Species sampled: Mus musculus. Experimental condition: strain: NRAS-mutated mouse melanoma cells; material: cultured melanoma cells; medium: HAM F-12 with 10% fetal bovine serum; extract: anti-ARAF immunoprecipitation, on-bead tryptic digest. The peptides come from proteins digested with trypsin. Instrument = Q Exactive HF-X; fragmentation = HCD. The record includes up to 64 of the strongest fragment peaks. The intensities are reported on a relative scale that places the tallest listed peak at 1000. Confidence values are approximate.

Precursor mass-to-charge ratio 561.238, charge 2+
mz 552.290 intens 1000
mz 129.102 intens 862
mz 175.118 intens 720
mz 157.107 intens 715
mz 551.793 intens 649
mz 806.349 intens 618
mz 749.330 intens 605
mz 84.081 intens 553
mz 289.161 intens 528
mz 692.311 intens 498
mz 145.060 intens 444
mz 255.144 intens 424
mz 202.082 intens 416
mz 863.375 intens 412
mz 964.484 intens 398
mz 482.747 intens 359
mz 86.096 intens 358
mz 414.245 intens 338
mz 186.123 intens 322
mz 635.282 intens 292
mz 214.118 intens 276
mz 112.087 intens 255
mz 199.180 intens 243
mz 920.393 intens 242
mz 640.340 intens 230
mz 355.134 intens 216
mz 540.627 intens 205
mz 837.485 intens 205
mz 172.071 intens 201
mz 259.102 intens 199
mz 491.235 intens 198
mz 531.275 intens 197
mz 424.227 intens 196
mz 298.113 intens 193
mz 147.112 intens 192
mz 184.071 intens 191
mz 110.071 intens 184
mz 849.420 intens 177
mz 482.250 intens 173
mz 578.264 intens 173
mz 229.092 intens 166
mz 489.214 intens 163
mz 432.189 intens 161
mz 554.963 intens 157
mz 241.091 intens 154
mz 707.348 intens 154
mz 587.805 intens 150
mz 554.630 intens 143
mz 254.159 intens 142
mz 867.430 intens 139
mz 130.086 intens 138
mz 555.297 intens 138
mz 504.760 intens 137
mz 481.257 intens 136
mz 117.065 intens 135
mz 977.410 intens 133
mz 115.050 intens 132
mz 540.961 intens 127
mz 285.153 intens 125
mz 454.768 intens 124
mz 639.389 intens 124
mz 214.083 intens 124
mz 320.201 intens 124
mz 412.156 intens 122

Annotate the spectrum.
* 175.118 = y1
* 289.161 = y3
* 491.235 = y4
* 578.264 = y5
* 635.282 = y6
* 692.311 = y7
* 749.330 = y8
* 806.349 = y9
* 863.375 = y10
* 432.189 = y10 2+
* 920.393 = y11
* 977.410 = y12
* 489.214 = y12 2+
* 145.060 = b2
* 202.082 = b3
* 259.102 = b4
* 157.107 = y1-H2O
* 184.071 = b3-H2O
* 241.091 = b4-H2O
* 298.113 = b5-H2O
* 355.134 = b6-H2O
* 412.156 = b7-H2O
* 117.065 = a2
* 172.071 = int GGG
* 229.092 = int GGGG
* 112.087 = Imm-R-NH3

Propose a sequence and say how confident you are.
SGGGGGGGGSW(ox)GGR - 90%

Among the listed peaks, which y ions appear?
y1, y3, y4, y5, y6, y7, y8, y9, y10, y11 and y12.

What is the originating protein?
Heterogeneous nuclear ribonucleoprotein A0 (Hnrnpa0, Q9CX86), residues 273 to 286.